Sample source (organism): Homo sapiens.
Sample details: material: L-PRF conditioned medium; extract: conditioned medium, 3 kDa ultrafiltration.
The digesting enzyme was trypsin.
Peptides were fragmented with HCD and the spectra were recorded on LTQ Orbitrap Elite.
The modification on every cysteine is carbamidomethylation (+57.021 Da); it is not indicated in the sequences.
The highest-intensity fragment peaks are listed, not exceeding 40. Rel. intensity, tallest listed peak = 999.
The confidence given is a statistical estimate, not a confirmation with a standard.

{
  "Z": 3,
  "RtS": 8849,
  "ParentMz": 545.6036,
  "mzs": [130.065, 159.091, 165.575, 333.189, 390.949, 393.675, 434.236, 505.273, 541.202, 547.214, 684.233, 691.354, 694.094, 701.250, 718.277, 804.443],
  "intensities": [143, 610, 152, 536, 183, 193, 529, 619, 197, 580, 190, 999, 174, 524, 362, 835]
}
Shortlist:
1) PNGYDNGIIWATWK	0.99
PTMs: none
Explained intensity: 82%
Taxon: Homo sapiens
Neutral mass: 1633.789 Da
Cleavage: one end was not made by the enzyme
Fragment assignments: [(333.189, "y2"), (434.236, "y3"), (505.273, "y4"), (691.354, "y5"), (804.443, "y6"), (547.214, "b5"), (718.277, "b7"), (701.250, "b7-NH3"), (159.091, "imm. W")]